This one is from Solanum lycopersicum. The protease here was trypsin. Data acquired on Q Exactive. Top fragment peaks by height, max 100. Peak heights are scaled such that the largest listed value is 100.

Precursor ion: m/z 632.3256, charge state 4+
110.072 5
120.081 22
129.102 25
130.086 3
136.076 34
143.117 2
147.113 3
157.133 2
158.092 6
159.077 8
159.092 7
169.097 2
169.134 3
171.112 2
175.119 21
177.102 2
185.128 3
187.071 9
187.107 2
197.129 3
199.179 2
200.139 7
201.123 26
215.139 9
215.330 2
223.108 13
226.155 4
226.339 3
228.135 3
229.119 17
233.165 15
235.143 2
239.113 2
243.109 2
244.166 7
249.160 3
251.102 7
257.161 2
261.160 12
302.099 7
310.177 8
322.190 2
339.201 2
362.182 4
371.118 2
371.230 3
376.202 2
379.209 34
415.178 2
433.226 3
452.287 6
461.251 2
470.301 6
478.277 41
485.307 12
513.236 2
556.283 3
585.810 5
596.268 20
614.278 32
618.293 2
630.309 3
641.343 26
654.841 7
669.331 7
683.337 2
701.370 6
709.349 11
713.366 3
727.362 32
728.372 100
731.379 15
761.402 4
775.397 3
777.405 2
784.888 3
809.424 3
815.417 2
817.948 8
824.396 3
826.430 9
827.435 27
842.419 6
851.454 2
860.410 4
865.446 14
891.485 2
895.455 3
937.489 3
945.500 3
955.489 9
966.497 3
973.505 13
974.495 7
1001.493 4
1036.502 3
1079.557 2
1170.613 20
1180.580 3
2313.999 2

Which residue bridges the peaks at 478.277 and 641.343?
The gap comes to 163.066. The residue that fits is tyrosine (Y), residue mass 163.063.

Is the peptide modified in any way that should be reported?
Yes. Reportable: carbamidomethylation on C6.

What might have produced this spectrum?
  EIKVEC[Carbamidomethyl]TIPKDDGTLVSYVGFR | 99%

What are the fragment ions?
728.372 is y(6); 478.277 is y(4); 136.076 is imm(Y); 379.209 is y(3); 614.278 is internal-PKDDGT; 827.435 is y(7); 641.343 is y(5); 201.123 is internal-VE-CO; 120.081 is imm(F); 175.119 is y(1); 229.119 is internal-VE; 223.108 is internal-SY-CO; 973.505 is b(8); 955.489 is b(8)-H2O; 215.139 is a(2); 159.077 is internal-GT; 251.102 is internal-SY; 158.092 is y(1)-NH3; 470.301 is b(4); 842.419 is b(7)-H2O; 452.287 is b(4)-H2O; 362.182 is y(3)-NH3; 860.410 is b(7); 226.155 is internal-PK; 784.888 is b(14)-H2O²⁺; 371.230 is b(3); 809.424 is y(7)-H2O; 461.251 is y(4)-NH3; 187.107 is internal-VS; 777.405 is y(14)²⁺; 169.097 is internal-VS-H2O; 322.190 is y(2)